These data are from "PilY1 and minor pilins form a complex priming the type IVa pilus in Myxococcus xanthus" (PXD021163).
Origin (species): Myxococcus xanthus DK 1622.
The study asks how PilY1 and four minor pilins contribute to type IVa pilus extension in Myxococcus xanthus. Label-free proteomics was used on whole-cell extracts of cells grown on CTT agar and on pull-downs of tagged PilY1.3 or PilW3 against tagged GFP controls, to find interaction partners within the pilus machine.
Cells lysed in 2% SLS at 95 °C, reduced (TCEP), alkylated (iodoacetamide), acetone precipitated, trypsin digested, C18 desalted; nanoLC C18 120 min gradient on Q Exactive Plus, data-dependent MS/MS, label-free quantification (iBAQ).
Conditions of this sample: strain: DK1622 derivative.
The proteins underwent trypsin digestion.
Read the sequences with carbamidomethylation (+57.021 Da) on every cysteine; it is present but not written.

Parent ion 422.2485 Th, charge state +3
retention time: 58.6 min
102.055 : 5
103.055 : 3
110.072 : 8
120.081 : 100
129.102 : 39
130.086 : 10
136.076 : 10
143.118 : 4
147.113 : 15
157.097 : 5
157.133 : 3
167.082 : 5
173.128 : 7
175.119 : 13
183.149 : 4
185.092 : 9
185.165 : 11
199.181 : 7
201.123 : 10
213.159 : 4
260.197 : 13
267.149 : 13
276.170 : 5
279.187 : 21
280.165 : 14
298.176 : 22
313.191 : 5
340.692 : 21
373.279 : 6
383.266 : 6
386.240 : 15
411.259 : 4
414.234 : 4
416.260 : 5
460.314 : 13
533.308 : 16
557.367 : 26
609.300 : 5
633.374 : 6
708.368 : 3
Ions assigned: 147.113 = y1 +K | 260.197 = y2 +L | 373.279 = y3 +L | 460.314 = y4 +S | 557.367 = y5 +P | 279.187 = y5²⁺ | 609.300 = b5 | 708.368 = b6 +V | 129.102 = y1-H2O | 130.086 = y1-NH3 | 267.149 = a2 | 157.097 = internal-GV | 167.082 = internal-PS-H2O | 173.128 = internal-SL-CO | 185.092 = internal-PS | 201.123 = internal-SL | 276.170 = internal-FK | 280.165 = internal-PSL-H2O | 298.176 = internal-PSL | 411.259 = internal-PSLL | 414.234 = internal-KEGV | 102.055 = Imm-E | 120.081 = Imm-F
Best hit: FFKEGVPSLLK (confidence 99%)
PTMs: none
Chemical formula: C62H97N13O15
Calculated monoisotopic mass: 1263.7227 Da
Precursor mass error: +0.8 ppm
Bond coverage: 6 of 10
Order taken from the database: F1-G5